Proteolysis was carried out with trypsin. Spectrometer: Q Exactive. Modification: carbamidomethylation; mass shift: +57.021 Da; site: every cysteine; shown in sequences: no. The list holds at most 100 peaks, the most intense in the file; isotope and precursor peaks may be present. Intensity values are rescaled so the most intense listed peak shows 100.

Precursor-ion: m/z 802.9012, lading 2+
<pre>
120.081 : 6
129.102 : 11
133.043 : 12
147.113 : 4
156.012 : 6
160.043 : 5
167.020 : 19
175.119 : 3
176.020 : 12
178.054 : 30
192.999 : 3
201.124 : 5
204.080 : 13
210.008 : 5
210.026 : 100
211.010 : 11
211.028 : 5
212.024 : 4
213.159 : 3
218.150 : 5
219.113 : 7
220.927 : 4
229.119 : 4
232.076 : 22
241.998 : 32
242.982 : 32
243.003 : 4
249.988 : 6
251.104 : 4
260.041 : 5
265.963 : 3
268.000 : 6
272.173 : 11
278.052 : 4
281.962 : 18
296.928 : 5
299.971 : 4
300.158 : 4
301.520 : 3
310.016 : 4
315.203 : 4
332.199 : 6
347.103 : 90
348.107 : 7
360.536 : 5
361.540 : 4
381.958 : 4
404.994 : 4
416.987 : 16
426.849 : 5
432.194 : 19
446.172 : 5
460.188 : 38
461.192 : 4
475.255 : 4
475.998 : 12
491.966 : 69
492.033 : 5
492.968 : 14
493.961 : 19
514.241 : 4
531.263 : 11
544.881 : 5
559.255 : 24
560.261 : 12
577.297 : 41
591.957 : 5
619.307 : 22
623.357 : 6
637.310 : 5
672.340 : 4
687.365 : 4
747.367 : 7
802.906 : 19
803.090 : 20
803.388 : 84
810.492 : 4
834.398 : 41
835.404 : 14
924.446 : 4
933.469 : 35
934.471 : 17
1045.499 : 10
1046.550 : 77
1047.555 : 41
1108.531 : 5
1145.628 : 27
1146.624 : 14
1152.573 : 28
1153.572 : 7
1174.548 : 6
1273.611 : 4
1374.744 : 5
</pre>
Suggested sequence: CADLVIVSQGSQEAK
Reliability: 99%
Formula: C66H113N19O25S
Cleavages seen: 11 of 14
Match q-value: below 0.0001
Precursor neutral mass: 1603.788 Da
Marked peaks: 129.102: y1-18 | 133.043: a1 | 147.113: y1 | 201.124: y2-17 | 204.080: a2 | 218.150: y2 | 232.076: b2 | 300.158: internal ADL | 347.103: b3 | 348.107: b3 iso1 | 432.194: a4 | 460.188: b4 | 461.192: b4 iso1 | 475.255: y4 | 531.263: a5 | 559.255: b5 | 560.261: b5 iso1 | 619.307: y6 | 672.340: b6 | 687.365: y13^2 | 747.367: y7 | 802.906: prec^2 | 834.398: y8 | 835.404: y8 iso1 | 933.469: y9 | 934.471: y9 iso1 | 1046.550: y10 | 1047.555: y10 iso1 | 1145.628: y11 | 1146.624: y11 iso1